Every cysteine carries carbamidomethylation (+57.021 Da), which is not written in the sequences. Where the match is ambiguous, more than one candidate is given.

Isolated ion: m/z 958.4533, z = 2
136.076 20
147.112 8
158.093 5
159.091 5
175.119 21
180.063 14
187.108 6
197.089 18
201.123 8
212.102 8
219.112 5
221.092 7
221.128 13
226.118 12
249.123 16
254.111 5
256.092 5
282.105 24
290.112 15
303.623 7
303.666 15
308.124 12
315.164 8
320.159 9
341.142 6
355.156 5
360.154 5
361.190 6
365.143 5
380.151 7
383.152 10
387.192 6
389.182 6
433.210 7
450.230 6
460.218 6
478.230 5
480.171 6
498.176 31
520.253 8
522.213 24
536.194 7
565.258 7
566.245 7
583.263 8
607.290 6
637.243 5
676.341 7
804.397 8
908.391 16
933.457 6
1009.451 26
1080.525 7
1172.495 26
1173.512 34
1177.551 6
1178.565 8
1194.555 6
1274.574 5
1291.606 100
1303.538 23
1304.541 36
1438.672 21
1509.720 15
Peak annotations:
136.076	immonium Y
158.093	y1-NH3
175.119	y1
221.092	b2
290.112	b3-H2O
308.124	b3
315.164	internal GSVA
389.182	b4-H2O
460.218	b5-H2O
478.230	b5
607.290	b6-H2O
804.397	y7
933.457	y8
1080.525	y9
1194.555	y10
1274.574	y11-NH3
1291.606	y11
1438.672	y12
1509.720	y13
Sequences that fit:
#1 YGSVAFPNFEQ[+0.9840]GVACLR: speculative
Measured neutral mass: 1914.892 Da

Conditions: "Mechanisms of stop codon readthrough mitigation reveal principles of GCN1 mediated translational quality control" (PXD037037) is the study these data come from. Organisms in this study: Caenorhabditis elegans and Homo sapiens. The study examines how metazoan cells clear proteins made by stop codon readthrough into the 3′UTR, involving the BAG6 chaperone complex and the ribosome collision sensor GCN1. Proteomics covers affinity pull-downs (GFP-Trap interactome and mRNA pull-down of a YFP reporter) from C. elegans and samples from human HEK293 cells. For digestion, trypsin was used. For these measurements the instrument was Q Exactive HF and fragmentation was done by HCD.